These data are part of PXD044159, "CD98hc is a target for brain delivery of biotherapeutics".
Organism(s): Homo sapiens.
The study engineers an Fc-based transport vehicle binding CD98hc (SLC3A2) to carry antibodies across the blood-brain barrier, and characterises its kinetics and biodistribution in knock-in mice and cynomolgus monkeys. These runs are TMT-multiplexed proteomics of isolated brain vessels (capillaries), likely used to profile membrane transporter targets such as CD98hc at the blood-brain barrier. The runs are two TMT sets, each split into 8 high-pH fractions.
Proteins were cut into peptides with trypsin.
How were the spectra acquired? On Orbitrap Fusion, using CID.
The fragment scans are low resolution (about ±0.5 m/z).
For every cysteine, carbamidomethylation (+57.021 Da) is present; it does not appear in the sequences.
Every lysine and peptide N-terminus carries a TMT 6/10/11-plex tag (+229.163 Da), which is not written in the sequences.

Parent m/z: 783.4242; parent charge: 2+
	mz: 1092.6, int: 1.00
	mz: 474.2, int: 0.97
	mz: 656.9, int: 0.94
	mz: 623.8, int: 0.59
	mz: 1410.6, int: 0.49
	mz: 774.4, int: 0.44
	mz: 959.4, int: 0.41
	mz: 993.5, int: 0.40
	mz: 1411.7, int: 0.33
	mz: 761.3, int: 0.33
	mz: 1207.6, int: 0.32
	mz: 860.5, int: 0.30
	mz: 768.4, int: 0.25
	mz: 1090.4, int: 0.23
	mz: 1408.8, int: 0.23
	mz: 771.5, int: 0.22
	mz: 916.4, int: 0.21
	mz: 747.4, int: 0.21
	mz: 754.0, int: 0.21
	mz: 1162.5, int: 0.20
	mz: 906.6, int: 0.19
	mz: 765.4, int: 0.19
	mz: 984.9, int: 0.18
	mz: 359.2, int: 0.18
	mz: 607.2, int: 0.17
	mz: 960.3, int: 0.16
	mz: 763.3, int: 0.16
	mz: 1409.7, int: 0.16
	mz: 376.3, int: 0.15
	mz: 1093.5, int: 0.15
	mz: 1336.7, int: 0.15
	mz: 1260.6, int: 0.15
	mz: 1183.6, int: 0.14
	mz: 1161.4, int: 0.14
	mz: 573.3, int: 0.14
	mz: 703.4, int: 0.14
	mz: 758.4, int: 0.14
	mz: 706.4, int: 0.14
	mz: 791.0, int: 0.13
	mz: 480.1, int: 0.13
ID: EDVSSIVMSTLR, probability 0.99
Elemental formula: C63[13C]4H117N16[15N]O23S
Matched intensity: 49%
Observed mass: 1564.834 Da
Peaks accounted for:
607.2 y5+
706.4 y6+
906.6 y8+
993.5 y9+
1092.6 y10+
1207.6 y11+
359.2 b1+
474.2 b2+
573.3 b3+
747.4 b5+
860.5 b6+
959.4 b7+
1090.4 b8+
1260.6 b10-H2O+
774.4 parent-H2O++
960.3 b7+ 13C
1093.5 y10+ 13C